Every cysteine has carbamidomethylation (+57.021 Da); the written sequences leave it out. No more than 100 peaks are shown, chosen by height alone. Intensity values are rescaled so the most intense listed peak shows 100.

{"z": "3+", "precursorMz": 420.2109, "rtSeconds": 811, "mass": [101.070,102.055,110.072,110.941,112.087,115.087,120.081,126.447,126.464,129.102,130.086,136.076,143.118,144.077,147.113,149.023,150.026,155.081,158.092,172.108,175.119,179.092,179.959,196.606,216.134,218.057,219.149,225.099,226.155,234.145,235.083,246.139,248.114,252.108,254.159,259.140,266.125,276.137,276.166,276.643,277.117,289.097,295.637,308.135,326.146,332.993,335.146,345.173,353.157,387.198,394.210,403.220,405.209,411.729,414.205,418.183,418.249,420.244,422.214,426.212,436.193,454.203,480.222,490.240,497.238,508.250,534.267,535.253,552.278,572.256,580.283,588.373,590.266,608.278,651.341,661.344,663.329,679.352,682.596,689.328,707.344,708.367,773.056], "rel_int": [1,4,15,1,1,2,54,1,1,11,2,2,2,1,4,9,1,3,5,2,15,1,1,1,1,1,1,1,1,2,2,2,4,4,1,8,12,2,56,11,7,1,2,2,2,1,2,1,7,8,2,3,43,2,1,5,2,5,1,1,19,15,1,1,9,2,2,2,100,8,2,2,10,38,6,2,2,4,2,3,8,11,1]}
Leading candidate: GAHSTPGVFETR (confidence 99%)
Mods: none
Intensity explained: 81%
Backbone bonds with an ion: 9 of 11
Protein's organism: Sordaria macrospora
Observed mass: 1257.611 Da
Residues whose order the peaks leave open: G1-H3
Labelled peaks: 101.07 (a2+) | 102.06 (imm(E)) | 110.07 (imm(H)) | 112.09 (imm(R-NH3)) | 120.08 (imm(F)) | 155.08 (internal PG) | 158.09 (y1-NH3+) | 175.12 (y1+) | 225.10 (internal HS) | 248.11 (b3-H2O+) | 259.14 (y2-NH3+) | 266.13 (b3+) | 276.17 (y2+) | 276.64 (y4++) | 277.12 (internal FE) | 295.64 (b7-H2O++) | 308.14 (internal HST-H2O) | 326.15 (internal HST) | 335.15 (b4-H2O+) | 345.17 (b8-H2O++) | 353.16 (b4+) | 387.20 (y3-H2O+) | 394.21 (y7-H2O++) | 405.21 (y3+) | 414.21 (parent-H2O+++) | 426.21 (a5+) | 436.19 (b5-H2O+) | 454.20 (b5+) | 534.27 (y4-H2O+) | 535.25 (y4-NH3+) | 552.28 (y4+) | 580.28 (a7+) | 590.27 (b7-H2O+) | 608.28 (b7+) | 651.34 (y5+) | 679.35 (a8+) | 707.34 (b8+) | 708.37 (y6+)

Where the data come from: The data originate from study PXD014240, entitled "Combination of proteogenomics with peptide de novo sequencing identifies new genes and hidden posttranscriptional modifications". Taxonomy: Sordaria macrospora. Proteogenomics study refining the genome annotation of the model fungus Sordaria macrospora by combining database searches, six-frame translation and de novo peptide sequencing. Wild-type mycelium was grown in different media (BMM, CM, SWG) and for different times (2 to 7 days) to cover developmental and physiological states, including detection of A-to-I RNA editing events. Experimental condition: strain: R19027 (wild type); genotype: wild type; genome: PRJNA391581; material: mycelium; time: 7 days; medium: BMM liquid medium; method: trypsin digestion, pH 8. Peptides were produced with trypsin as the protease.